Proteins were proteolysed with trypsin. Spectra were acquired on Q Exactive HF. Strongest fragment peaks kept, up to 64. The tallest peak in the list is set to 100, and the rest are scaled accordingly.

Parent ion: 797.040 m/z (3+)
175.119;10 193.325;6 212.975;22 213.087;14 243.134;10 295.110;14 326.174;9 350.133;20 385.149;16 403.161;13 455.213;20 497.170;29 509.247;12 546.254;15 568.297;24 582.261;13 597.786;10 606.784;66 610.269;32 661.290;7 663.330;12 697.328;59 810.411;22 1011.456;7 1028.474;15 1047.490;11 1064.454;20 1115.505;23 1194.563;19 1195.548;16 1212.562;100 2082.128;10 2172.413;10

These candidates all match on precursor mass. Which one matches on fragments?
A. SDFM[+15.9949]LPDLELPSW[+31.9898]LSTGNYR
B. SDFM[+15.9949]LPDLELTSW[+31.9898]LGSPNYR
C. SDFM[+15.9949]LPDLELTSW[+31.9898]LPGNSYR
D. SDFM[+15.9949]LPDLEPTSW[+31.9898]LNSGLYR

A, peptide SDFM[+15.9949]LPDLELPSW[+31.9898]LSTGNYR. Matched ions (b and y): 12 for A, 7 for B, 7 for C and 5 for D.

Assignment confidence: 0.90
Fragment ions: [(175.119, "y1"), (213.087, "int(PD)"), (243.134, "int(LE)"), (295.110, "int(FM[+15.9949])"), (350.133, "b3"), (385.149, "int(PSW[+31.9898]-H2O)"), (403.161, "int(PSW[+31.9898])"), (455.213, "int(PDLE)"), (497.170, "b4"), (509.247, "y4"), (546.254, "b5-CH4SO"), (568.297, "int(PDLEL)"), (597.786, "y10-H2O++"), (606.784, "y10++"), (663.330, "y11++"), (697.328, "y6"), (810.411, "y7"), (1011.456, "y8-NH3"), (1028.474, "y8"), (1064.454, "b9"), (1115.505, "y9"), (1194.563, "y10-H2O"), (1195.548, "y10-NH3"), (1212.562, "y10")]